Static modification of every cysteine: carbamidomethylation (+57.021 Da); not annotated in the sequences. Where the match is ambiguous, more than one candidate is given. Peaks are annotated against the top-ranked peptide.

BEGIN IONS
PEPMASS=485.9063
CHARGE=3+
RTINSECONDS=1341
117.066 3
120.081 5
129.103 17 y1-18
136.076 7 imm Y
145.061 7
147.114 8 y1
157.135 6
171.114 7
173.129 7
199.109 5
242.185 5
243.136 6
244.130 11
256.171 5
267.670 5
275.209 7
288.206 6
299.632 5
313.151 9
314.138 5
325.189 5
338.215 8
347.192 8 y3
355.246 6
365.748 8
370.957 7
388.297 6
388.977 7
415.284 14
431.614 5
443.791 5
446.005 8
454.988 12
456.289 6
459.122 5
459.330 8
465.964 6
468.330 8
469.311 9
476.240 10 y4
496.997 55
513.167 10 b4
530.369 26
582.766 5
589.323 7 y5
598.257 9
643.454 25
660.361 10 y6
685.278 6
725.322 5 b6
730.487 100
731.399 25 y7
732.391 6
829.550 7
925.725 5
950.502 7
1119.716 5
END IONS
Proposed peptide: YSDM(ox)IVAAIQ(deam)AEK
Confidence: probable, 90%
PTMs: oxidation on M4 and deamidation on Q10
Precursor mass error: +0.5 ppm
Explained intensity: 18%
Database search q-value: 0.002
Source protein: Histone H1.0 (H1-0, P07305)
Residues: 28-40
Species: Homo sapiens
Precursor neutral mass: 1454.697 Da
Order not shown by the fragments: Y1-M4, I5-V6, A11-E12

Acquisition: The specimen is from Homo sapiens. Sample details: strain: HepG2; material: cell lysate; extract: biotinylated RNA probe streptavidin pull-down; fraction: gel band 07. The digestion used trypsin. Spectra from Orbitrap Fusion Lumos.